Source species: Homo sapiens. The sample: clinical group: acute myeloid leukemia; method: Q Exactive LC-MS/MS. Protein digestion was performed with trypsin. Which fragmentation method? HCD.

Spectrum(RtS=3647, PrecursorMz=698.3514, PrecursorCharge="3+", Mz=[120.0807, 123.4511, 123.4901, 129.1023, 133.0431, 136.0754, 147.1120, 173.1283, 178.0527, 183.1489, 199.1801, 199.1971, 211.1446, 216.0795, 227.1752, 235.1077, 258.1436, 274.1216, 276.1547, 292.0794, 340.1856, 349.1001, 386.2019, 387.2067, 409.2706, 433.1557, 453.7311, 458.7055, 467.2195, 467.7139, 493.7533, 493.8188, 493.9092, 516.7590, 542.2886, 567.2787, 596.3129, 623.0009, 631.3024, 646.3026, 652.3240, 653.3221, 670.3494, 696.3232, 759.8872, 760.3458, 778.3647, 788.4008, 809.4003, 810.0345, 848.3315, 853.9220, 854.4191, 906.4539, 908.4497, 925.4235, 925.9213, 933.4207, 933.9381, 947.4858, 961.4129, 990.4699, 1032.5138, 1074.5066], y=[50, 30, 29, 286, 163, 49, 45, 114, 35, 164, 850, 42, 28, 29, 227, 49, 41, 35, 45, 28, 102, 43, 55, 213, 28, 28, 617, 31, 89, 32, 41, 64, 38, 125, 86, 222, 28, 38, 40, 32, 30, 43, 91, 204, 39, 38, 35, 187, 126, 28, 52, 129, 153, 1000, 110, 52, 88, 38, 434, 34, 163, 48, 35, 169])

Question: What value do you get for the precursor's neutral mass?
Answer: 2092.032 Da, which is the difference m/z − 1.00728 multiplied by 3.

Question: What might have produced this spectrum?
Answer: IIC[+57.0215]MGAKENGLPLEYQEK
Estimated confidence: 0.99

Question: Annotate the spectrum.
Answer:
y7+: 906.4539
a2+: 199.1801
y7++: 453.7311
y16++: 933.9381
y1-H2O+: 129.1023
b2+: 227.1752
y4+: 567.2787
b3+: 387.2067
y5+: 696.3232
y14++: 788.4008
b10+: 1074.5066
int. LP-CO: 183.1489
C(cam) immonium: 133.0431
y15++ 13C: 854.4191
y15++: 853.9220
y6+: 809.4003
int. PLE: 340.1856
y16-NH3++ 13C: 925.9213
y3-H2O+: 386.2019
y16-NH3++: 925.4235
Y immonium: 136.0754
y17++: 990.4699
y2+: 276.1547
y1+: 147.1120
int. C[+57.0215]MG: 349.1001
y2-H2O+: 258.1436
int. PLEYQ: 631.3024
y13++: 759.8872
int. PLEYQE: 760.3458
int. IC[+57.0215]: 274.1216
b6+: 646.3026
int. C[+57.0215]M: 292.0794
int. LP: 211.1446

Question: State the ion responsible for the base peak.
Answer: m/z: 906.4539 | Ion: y7+ | Description: the last 7 residues (PLEYQEK), charge 1+

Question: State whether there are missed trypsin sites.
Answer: 1 missed, following K7.